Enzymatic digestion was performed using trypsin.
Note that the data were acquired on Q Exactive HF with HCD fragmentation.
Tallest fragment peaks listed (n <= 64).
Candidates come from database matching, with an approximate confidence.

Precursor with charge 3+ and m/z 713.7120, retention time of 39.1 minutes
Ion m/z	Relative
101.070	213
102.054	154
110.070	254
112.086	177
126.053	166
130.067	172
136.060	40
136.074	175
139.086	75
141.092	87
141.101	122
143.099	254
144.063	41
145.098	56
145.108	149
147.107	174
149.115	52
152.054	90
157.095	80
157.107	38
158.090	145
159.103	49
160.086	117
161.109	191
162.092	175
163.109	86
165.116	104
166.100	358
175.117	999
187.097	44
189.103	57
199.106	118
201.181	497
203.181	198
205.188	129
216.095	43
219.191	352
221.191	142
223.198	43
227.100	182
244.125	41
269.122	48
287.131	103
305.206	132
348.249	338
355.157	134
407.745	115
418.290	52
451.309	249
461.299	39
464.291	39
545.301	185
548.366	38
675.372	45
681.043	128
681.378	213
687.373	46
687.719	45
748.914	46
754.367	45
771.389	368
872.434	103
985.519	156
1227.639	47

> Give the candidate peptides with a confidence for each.
(+304.21)-RRQS(+79.97)LELTPEQLER - 99%

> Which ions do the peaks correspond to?
175.117 y1 | 771.389 y6 | 681.378 p-H3PO4+++ isotope | 101.070 imm. Q | 545.301 y4 | 112.086 imm. R-NH3 | 985.519 y8 | 102.054 imm. E | 158.090 y1-NH3 | 355.157 int PEQ | 305.206 cleaved tag | 681.043 p-H3PO4+++ | 407.745 b4-H3PO4++ | 287.131 y2-NH3 | 872.434 y7 | 1227.639 y10 | 748.914 b10-H3PO4++ | 754.367 y6-NH3 | 464.291 b5-H3PO4++ | 157.107 y1-H2O

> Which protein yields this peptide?
AP-3 complex subunit delta (g, P54362), residues 680 to 693 (other genes whose proteins hold it: 1).